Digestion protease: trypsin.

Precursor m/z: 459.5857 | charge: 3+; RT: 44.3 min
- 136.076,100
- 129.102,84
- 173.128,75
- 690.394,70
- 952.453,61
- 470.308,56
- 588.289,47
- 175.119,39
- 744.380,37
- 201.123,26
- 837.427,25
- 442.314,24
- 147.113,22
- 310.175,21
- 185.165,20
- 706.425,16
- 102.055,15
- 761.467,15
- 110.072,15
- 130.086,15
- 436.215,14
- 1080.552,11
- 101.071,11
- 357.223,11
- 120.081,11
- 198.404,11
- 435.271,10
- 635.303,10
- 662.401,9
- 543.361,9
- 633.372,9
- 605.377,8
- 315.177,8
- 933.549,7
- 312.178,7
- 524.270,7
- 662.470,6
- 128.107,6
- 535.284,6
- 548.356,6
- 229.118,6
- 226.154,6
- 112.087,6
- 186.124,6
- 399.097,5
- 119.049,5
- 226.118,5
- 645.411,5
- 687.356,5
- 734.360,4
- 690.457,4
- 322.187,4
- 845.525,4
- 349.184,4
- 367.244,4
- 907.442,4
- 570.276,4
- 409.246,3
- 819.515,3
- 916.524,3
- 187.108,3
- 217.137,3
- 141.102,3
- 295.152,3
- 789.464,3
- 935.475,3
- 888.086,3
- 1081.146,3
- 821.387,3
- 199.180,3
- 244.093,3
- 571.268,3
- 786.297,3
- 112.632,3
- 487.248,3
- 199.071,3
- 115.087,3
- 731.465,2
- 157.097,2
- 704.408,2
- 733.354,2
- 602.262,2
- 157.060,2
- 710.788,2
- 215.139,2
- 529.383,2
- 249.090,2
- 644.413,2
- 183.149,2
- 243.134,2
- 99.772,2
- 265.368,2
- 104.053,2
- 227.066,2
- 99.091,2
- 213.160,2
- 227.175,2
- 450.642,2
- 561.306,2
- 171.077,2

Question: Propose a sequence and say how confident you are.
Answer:
1. RLSLYGVEFHR (confidence 99%)

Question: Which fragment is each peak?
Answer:
102.06: Imm-E
110.07: Imm-H
112.09: Imm-R-NH3
120.08: Imm-F
136.08: Imm-Y
175.12: y1
295.15: y2-NH3
312.18: y2
357.22: b3
442.31: a4
470.31: b4
570.28: y4-H2O
571.27: y4-NH3
588.29: y4
605.38: a5
633.37: b5
662.40: a6
687.36: y5
690.39: b6
744.38: y6
761.47: a7
789.46: b7
907.44: y7
Likely interfering peptide: SIPKDC(+57.02)ELIFR/3 at m/z 459.91, with b2 201.12, y2 322.19, y3 435.27, y4 548.36, y6 837.43, y7 952.45, y8 1080.55